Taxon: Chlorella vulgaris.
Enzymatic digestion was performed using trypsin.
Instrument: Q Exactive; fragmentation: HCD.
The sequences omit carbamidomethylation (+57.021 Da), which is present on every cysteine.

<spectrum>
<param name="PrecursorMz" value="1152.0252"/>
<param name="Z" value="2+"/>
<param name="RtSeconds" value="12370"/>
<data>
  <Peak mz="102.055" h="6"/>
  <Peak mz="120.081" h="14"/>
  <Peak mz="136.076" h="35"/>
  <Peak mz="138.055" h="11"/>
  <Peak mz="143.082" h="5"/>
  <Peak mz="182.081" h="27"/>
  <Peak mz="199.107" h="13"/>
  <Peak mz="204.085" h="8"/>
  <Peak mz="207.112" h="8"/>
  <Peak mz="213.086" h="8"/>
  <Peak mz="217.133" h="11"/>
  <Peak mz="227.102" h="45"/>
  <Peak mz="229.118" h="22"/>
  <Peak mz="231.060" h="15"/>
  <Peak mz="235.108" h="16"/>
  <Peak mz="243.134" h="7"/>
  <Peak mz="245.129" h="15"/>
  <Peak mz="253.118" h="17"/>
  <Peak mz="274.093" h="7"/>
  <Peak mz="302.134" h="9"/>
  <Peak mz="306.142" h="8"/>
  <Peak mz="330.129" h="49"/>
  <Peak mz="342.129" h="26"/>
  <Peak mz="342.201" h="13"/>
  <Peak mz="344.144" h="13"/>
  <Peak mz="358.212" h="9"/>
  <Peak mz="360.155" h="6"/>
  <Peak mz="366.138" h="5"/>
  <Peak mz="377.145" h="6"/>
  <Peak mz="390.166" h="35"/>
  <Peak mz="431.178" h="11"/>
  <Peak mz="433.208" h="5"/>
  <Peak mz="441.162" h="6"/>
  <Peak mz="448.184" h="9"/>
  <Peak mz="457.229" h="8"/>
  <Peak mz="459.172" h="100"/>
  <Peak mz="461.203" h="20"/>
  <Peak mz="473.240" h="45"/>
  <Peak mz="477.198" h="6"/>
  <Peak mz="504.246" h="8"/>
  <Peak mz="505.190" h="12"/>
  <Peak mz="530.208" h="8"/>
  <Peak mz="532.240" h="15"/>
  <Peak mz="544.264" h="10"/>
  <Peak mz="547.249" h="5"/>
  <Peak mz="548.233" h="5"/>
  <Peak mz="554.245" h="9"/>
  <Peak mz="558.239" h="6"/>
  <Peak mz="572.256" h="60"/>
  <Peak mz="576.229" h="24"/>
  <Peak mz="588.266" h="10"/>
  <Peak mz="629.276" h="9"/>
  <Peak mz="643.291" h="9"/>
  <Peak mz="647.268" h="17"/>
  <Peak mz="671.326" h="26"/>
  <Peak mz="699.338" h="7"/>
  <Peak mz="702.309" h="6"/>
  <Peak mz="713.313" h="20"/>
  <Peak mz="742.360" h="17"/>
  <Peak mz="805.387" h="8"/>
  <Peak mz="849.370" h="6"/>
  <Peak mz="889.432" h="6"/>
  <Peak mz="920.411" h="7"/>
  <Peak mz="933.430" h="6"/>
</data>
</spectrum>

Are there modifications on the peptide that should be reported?
Modifications to report: none.

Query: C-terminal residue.
Tyrosine, written Y.

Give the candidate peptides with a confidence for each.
{"DDVEIVAFNDPFIDPEYAAY": "confident"}

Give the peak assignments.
[(459.172, "b(4)"), (572.256, "b(5)"), (330.129, "b(3)"), (473.240, "DPFI internal"), (227.102, "PE internal"), (136.076, "immonium Y"), (390.166, "PEY internal"), (182.081, "y(1)"), (342.129, "DPE internal"), (671.326, "b(6)"), (229.118, "VE internal"), (461.203, "PEYA internal"), (713.313, "y(6)"), (742.360, "b(7)"), (253.118, "y(2)"), (235.108, "y(2)-H2O"), (245.129, "PF internal"), (231.060, "b(2)"), (532.240, "PEYAA internal"), (120.081, "immonium F"), (344.144, "DVE internal"), (342.201, "VEI internal"), (199.107, "PE-CO internal"), (505.190, "DPEY internal"), (431.178, "a(4)"), (217.133, "PF-CO internal"), (544.264, "a(5)"), (554.245, "b(5)-H2O"), (302.134, "a(3)"), (358.212, "PFI internal"), (448.184, "AFND internal"), (213.086, "DP internal"), (306.142, "y(3)-H2O"), (457.229, "DVEI internal"), (243.134, "EI internal"), (699.338, "PFIDPE internal"), (102.055, "immonium E"), (889.432, "b(8)"), (360.155, "DPF internal"), (377.145, "FND internal"), (441.162, "b(4)-H2O"), (143.082, "AA internal")]

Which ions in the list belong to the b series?
b2, b3, b4, b5, b6, b7 and b8.